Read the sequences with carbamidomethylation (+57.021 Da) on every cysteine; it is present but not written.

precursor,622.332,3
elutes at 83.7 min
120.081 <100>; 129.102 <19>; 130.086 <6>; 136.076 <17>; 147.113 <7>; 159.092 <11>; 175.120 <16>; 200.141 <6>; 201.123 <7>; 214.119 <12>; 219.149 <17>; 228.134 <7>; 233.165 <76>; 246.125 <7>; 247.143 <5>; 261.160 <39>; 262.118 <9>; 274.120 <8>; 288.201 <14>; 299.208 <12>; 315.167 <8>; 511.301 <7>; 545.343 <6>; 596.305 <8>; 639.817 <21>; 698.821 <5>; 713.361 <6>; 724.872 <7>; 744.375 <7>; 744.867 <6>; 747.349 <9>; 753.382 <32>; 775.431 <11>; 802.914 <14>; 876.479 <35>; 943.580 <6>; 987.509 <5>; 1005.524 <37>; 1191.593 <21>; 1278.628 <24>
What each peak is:
F immonium 120.081
W immonium 159.092
y1 175.120
int. LS 201.123
int. VGG 214.119
int. FV-CO 219.149
int. GGL 228.134
a2 233.165
int. SW-CO 246.125
int. FV 247.143
b2 261.160
int. SW 274.120
y2 288.201
int. GGLS 315.167
y4 545.343
y9++ 596.305
y10++ 639.817
b13++ 724.872
y13-H2O++ 744.375
y13-NH3++ 744.867
y13++ 753.382
y6 775.431
y14++ 802.914
y7 876.479
y8-H2O 987.509
y8 1005.524
b11 1191.593
y10 1278.628
Putative peptide: LFVGGLSWETTEKELR, almost certain
Modifications: none; Calculated monoisotopic mass: 1863.9731 Da; Matched intensity: 84%; Stretches of unproven order: L1-F2, G4-L6

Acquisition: The proteins were cleaved with trypsin. The instrument used was Q Exactive HF.